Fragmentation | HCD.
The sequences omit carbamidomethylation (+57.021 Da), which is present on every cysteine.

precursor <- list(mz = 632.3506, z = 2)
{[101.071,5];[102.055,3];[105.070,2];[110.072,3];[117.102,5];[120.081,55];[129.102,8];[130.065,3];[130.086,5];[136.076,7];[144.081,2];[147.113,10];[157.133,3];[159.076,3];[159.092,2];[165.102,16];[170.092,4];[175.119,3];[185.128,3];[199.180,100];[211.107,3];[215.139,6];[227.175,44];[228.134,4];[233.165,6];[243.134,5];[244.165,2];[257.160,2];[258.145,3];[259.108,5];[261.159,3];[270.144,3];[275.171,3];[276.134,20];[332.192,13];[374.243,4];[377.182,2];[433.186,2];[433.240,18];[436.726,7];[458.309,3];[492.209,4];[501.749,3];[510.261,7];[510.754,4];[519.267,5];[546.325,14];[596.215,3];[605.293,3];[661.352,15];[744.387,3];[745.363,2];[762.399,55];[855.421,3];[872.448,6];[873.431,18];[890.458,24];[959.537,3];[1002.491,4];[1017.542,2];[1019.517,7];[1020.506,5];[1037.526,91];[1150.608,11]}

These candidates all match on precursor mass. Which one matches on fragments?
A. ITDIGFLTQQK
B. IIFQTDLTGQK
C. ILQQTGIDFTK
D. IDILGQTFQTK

B. Matches among the b and y ions: 4 for A, 13 for B, 6 for C and 2 for D.

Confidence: 0.99
Peak assignments:
mz,ion
147.113,y1
275.171,y2
332.192,y3
433.240,y4
546.325,y5
661.352,y6
762.399,y7
890.458,y8
1037.526,y9
519.267,y9^2+
1150.608,y10
227.175,b2
374.243,b3
129.102,y1-H2O
130.086,y1-NH3
257.160,y2-H2O
258.145,y2-NH3
744.387,y7-H2O
872.448,y8-H2O
873.431,y8-NH3
436.726,y8-H2O^2+
1019.517,y9-H2O
1020.506,y9-NH3
510.261,y9-H2O^2+
510.754,y9-NH3^2+
199.180,a2
159.076,int(TG)
215.139,int(LT)
233.165,int(IF-CO)
261.159,int(IF)
276.134,int(FQ)
377.182,int(FQT)
492.209,int(FQTD)
101.071,Q immonium
120.081,F immonium